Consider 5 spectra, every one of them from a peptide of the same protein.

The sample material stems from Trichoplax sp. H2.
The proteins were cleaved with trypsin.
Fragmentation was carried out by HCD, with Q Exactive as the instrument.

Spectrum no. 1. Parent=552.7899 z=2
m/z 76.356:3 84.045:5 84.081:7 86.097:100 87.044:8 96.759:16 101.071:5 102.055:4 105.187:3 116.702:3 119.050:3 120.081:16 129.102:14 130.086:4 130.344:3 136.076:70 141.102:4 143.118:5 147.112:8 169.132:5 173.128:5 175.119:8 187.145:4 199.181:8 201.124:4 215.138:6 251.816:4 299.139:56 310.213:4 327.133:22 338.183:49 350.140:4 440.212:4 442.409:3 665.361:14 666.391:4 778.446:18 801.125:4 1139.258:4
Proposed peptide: YYLIVDYR, 0.95
Peak labels: 86.097 [imm(L/I)], 136.076 [imm(Y)], 175.119 [y1], 299.139 [a2], 327.133 [b2], 338.183 [y2], 665.361 [y5], 778.446 [y6]

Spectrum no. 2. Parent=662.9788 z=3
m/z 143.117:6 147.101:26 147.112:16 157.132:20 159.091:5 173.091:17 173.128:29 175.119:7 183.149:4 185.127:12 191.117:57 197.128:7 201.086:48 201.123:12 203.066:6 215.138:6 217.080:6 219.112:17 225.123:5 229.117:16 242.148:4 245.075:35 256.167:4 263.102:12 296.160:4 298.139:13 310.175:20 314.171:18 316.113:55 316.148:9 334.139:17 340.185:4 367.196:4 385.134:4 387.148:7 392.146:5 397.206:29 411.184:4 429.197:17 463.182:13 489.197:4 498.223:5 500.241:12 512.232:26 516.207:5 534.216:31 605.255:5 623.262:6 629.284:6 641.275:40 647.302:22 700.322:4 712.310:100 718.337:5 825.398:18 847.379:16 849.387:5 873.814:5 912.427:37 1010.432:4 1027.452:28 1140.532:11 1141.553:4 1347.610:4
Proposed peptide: AFDEAIAELDSLAEDSYK, 0.99
Peak labels: 147.112 [y1], 157.132 [AI-28 internal], 173.091 [EA-28 internal], 173.128 [SL-28 internal], 185.127 [AI internal], 191.117 [a2], 201.086 [EA internal], 201.123 [SL internal], 203.066 [DS internal], 217.080 [DE-28 internal], 219.112 [b2], 229.117 [LD internal], 245.075 [DE internal], 263.102 [FD internal], 296.160 [EAI-18 internal], 298.139 [LDS-18 internal], 310.175 [y2], 314.171 [EAI internal], 316.113 [DEA internal], 316.148 [LDS internal], 334.139 [b3], 392.146 [FDE internal], 397.206 [y3], 429.197 [DEAI internal], 463.182 [b4], 512.232 [y4], 516.207 [b5-18], 534.216 [b5], 623.262 [y5-18], 629.284 [b6-18], 641.275 [y5], 647.302 [b6], 700.322 [b7-18], 712.310 [y6], 718.337 [b7], 825.398 [y7], 847.379 [b8], 912.427 [y8], 1010.432 [y9-17], 1027.452 [y9], 1140.532 [y10]

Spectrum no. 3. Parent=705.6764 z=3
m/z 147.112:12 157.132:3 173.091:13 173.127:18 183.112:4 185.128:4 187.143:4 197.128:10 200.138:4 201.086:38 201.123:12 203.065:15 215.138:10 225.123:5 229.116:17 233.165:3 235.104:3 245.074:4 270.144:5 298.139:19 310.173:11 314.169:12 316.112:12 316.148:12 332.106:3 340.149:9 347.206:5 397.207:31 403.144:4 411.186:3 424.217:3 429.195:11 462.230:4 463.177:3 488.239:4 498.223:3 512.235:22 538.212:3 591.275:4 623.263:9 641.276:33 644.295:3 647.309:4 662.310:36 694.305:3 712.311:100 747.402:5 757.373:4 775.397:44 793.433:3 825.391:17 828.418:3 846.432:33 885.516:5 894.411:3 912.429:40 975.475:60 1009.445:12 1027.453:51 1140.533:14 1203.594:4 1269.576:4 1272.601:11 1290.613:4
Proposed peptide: KAFDEAIAELDSLAEDSYK, 0.99
Peak labels: 147.112 [y1], 157.132 [AI-28 internal], 173.091 [EA-28 internal], 173.127 [SL-28 internal], 183.112 [b2-17], 185.128 [AI internal], 200.138 [b2], 201.086 [EA internal], 201.123 [SL internal], 203.065 [DS internal], 229.116 [LD internal], 245.074 [DE internal], 298.139 [LDS-18 internal], 310.173 [y2], 314.169 [EAI internal], 316.112 [DEA internal], 316.148 [LDS internal], 332.106 [EDS internal], 347.206 [b3], 397.207 [y3], 403.144 [AEDS internal], 429.195 [DEAI internal], 462.230 [b4], 463.177 [AFDE internal], 488.239 [b9^2], 512.235 [y4], 591.275 [b5], 623.263 [y5-18], 641.276 [y5], 644.295 [b6-18], 662.310 [b6], 694.305 [y6-18], 712.311 [y6], 747.402 [a7], 775.397 [b7], 825.391 [y7], 828.418 [b8-18], 846.432 [b8], 894.411 [y8-18], 912.429 [y8], 975.475 [b9], 1009.445 [y9-18], 1027.453 [y9], 1140.533 [y10], 1203.594 [b11], 1269.576 [y11], 1272.601 [b12-18], 1290.613 [b12]

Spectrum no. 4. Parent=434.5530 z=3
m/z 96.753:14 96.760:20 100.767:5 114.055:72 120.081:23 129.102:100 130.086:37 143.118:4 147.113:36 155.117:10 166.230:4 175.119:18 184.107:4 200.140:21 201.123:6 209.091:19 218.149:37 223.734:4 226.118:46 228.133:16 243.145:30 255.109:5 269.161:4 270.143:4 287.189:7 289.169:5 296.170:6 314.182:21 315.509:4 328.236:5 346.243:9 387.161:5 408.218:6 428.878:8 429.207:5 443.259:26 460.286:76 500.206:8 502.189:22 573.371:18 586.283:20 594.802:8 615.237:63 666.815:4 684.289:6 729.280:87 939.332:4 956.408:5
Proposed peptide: [Acetyl]-ADRDDNINKAK, 0.99
Peak labels: 114.055 [b1], 129.102 [y1-18], 130.086 [y1-17], 147.113 [y1], 200.140 [y2-18], 201.123 [y2-17], 218.149 [y2], 228.133 [NI internal], 243.145 [NK internal], 287.189 [y5^2], 314.182 [NKA internal], 328.236 [y3-18], 346.243 [y3], 387.161 [DRD internal], 428.878 [parent-17^3], 443.259 [y4-17], 460.286 [y4], 500.206 [b4], 502.189 [DRDD internal], 573.371 [y5], 586.283 [y10-17^2], 594.802 [y10^2], 615.237 [b5], 729.280 [b6], 956.408 [b8]

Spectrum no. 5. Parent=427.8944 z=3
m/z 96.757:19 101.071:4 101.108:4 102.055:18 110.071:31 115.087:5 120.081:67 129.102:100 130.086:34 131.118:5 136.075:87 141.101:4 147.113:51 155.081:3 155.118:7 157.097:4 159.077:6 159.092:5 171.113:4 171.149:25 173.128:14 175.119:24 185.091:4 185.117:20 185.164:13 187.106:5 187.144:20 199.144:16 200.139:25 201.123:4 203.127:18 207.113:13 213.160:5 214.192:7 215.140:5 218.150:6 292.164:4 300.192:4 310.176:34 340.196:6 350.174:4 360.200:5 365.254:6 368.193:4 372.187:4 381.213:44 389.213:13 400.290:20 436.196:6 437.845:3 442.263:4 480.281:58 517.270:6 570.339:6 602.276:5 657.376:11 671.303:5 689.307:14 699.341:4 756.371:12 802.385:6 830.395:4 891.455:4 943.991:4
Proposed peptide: KAASEDSLVAYK, 0.99
Peak labels: 101.108 [a1], 102.055 [imm(E)], 129.102 [y1-18], 130.086 [y1-17], 136.075 [imm(Y)], 147.113 [y1], 200.139 [b2], 292.164 [y2-18], 300.192 [SLV internal], 310.176 [y2], 340.196 [b4-18], 381.213 [y3], 389.213 [y7-18^2], 480.281 [y4], 602.276 [b6], 671.303 [b7-18], 689.307 [b7], 802.385 [b8]

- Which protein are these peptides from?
  14-3-3 protein epsilon (TRIADDRAFT_63383, B3S6H3, Trichoplax adhaerens).

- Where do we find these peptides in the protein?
  ADRDDNINKAK (2-12), YYLIVDYR (79-86), KAASEDSLVAYK (142-153), KAFDEAIAELDSLAEDSYK (197-215), AFDEAIAELDSLAEDSYK (198-215).

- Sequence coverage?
  They cover 50 of 256 residues (20%).